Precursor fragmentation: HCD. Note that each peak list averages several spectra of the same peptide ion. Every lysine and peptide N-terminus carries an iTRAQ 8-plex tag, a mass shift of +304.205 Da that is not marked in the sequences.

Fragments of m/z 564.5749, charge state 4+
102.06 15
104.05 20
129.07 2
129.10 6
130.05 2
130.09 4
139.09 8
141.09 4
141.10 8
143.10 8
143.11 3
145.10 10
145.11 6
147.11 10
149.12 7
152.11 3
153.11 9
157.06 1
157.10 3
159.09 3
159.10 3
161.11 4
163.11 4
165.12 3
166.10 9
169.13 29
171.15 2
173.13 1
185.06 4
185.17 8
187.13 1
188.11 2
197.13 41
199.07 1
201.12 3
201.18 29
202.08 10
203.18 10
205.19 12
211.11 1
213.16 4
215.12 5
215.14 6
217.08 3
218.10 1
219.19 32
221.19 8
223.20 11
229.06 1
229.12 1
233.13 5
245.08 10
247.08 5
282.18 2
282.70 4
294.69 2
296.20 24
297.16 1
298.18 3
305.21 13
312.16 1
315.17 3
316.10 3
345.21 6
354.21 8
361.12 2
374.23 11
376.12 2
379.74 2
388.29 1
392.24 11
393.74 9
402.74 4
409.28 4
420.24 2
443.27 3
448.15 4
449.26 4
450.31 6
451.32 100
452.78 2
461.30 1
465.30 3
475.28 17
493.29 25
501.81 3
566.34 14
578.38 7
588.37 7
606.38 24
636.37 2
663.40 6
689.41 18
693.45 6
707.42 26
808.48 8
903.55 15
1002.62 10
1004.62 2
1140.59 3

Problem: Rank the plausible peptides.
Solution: STLTPVVISNMDEIK - 99%

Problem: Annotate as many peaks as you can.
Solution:
  102.06 E immonium
  104.05 M immonium
  282.70 y2++
  296.20 int(PVV)
  297.16 int(ISN-H2O)
  298.18 int(TPV)
  305.21 whole tag
  315.17 int(ISN)
  361.12 int(NMD)
  376.12 int(MDE)
  392.24 b1
  409.28 int(PVVI)
  448.15 int(SNMD)
  451.32 y1
  465.30 a2
  475.28 b2-H2O
  493.29 b2
  578.38 a3
  588.37 b3-H2O
  606.38 b3
  689.41 b4-H2O
  693.45 y3
  707.42 b4
  808.48 y4
  903.55 b6
  1002.62 b7
  1140.59 y7

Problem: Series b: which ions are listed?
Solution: b1, b2, b3, b4, b6 and b7.